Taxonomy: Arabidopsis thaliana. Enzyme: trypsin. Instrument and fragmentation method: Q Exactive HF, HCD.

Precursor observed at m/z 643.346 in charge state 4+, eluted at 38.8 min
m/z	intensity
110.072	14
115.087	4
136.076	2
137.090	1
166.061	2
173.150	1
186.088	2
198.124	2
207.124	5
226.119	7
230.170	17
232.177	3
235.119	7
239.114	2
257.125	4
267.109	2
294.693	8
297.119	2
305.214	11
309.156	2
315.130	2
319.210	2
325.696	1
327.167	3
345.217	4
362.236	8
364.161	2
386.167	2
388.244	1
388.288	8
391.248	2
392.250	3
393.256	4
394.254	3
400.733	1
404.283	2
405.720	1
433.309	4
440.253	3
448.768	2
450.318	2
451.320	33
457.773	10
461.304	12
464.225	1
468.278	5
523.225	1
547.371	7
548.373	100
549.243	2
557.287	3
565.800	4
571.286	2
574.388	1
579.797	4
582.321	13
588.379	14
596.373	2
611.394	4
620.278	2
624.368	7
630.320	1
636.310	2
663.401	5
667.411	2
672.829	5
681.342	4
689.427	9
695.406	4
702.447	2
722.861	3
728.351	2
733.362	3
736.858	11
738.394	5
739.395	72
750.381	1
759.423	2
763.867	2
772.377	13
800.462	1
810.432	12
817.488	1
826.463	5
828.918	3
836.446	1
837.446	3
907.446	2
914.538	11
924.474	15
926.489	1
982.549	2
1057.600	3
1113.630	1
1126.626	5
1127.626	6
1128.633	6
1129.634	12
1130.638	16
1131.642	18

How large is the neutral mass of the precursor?
Computed: 2569.355 Da. Method: (m/z − 1.00728) × 4.

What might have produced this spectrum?
(+304.21)-YNIDNPHEGQALPQTHK(+304.21) (prob. 0.99)

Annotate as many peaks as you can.
110.07 Imm-H | 136.08 Imm-Y | 257.13 internal GQA | 294.69 y2^2 | 297.12 internal EGQ-18 | 305.21 whole tag | 309.16 internal PQT-18 | 315.13 internal EGQ | 327.17 internal PQT | 345.22 y3^2 | 364.16 internal PHE | 386.17 internal EGQA | 400.73 y4-17^2 | 433.31 y1-18 | 440.25 internal LPQT | 448.77 y5-18^2 | 451.32 y1 | 457.77 y5^2 | 464.23 internal PQTH | 468.28 b1 | 549.24 internal PHEGQ | 571.29 b7-17^2 | 579.80 b7^2 | 582.32 b2 | 588.38 y2 | 620.28 internal PHEGQA | 667.41 a3 | 672.83 b9^2 | 689.43 y3 | 695.41 b3 | 728.35 b10-17^2 | 736.86 b10^2 | 763.87 b11-17^2 | 772.38 b11^2 | 800.46 y4-17 | 810.43 b4 | 817.49 y4 | 828.92 b12^2 | 907.45 b5-17 | 914.54 y5 | 924.47 b5

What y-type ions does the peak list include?
y1, y2, y3, y4 and y5.

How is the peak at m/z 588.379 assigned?
Identity of m/z 588.379: y2 - the last 2 residues (HK), charge 1+.